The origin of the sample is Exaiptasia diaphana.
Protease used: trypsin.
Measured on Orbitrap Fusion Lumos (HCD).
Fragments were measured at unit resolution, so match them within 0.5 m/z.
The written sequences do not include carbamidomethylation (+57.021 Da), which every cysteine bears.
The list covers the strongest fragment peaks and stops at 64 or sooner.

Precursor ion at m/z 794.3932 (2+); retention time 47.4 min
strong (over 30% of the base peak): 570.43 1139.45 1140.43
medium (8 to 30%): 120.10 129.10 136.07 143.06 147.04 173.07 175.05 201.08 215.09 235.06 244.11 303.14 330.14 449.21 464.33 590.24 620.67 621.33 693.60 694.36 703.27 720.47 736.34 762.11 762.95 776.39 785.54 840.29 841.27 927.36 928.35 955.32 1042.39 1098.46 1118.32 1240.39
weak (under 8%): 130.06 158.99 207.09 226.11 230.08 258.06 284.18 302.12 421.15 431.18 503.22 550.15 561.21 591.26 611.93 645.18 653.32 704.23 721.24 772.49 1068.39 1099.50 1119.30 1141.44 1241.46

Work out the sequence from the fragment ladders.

The 2+ precursor ion, m/z 794.3932, has neutral mass 1586.772 Da.

y series, read from the C-terminus, beginning at water plus a proton (19.018):
y1 175.05: +156.03 = R
y2 303.14: +128.09 = K/Q
y4 503.22: +200.08 = a gap consistent with A + E, or L/I + S, or T + V
y5 590.24: +87.02 = S
y6 703.27: +113.03 = L/I
y7 840.29: +137.02 = H
y8 927.36: +87.07 = S
y9 1042.39: +115.03 = D
y10 1139.45: +97.06 = P
y11 1240.39: +100.94 = T
How far from the last y ion to MH+? 347.39 = a gap (residues unknown)

The b-ion series, read from the N-terminus, with a start of 1.007 (one proton):
b2 235.06: +234.05 = a gap consistent with A + Y, or F + S, or H + P, or M(+15.99) + S
b4 449.21: +214.15 = a gap consistent with D + V, or L/I + T

The complement of y 1240.39 lies 113.34 from b 235.06: L/I

Partial sequence: [234.05]LTPDSHLS[200.08](K/Q)R. Any L could be I.

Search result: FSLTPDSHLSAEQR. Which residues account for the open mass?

FS accounts for the 234.05 gap (calc. 234.100).
AE accounts for the 200.08 gap (calc. 200.080).
The peptide's calculated mass is 1586.769 Da.

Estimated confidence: near certain, 99%
Matched peaks:
175.05 y1
207.09 a2
235.06 b2
303.14 y2
330.14 b3-H2O
421.15 a4
431.18 b4-H2O
449.21 b4
464.33 y8++
503.22 y4
561.21 y10-H2O++
570.43 y10++
590.24 y5
591.26 y5 isotope
620.67 y11++
703.27 y6
704.23 y6 isotope
785.54 parent-H2O++
840.29 y7
927.36 y8
928.35 y8 isotope
1042.39 y9
1068.39 b10-NH3
1139.45 y10
1140.43 y10 isotope
1240.39 y11
1241.46 y11 isotope